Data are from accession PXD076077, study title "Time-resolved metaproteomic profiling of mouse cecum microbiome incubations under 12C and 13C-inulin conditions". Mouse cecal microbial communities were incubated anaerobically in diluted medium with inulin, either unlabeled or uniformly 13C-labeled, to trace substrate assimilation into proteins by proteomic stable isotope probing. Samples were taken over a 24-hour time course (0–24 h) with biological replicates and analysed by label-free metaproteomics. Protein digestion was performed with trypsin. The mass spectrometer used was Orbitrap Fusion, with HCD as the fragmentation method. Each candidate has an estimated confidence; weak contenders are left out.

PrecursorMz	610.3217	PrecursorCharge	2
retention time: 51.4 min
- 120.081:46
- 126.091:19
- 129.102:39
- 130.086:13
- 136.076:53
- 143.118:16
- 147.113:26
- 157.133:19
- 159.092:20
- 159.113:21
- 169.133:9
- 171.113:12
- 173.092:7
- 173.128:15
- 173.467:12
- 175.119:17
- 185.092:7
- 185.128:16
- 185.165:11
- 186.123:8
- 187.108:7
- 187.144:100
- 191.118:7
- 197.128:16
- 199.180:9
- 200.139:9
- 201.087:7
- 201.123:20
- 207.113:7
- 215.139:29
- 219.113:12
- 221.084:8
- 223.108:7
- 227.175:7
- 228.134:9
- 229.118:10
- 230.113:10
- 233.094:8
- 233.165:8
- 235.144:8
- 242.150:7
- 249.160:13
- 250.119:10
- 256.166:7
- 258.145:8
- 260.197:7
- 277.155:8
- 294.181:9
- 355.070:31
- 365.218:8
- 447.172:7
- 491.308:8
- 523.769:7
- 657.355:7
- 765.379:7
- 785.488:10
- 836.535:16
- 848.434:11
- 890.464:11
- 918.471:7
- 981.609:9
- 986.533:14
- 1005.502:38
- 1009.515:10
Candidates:
1. TLSYNYLAFK, 0.99
Formula: C59H86N12O16
Mass error: +0.3 ppm
Cleavages seen: 5 of 9
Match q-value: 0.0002
Order not fixed by the main ion series: T1-L2, Y4-L7
Peak annotations:
| m/z | ion |
|---|---|
| 120.081 | imm(F) |
| 129.102 | y1-H2O |
| 130.086 | y1-NH3 |
| 136.076 | imm(Y) |
| 147.113 | y1 |
| 187.144 | a2 |
| 197.128 | b2-H2O |
| 215.139 | b2 |
| 277.155 | y2-NH3 |
| 294.181 | y2 |
| 365.218 | y3 |
| 918.471 | y7 |
| 1005.502 | y8 |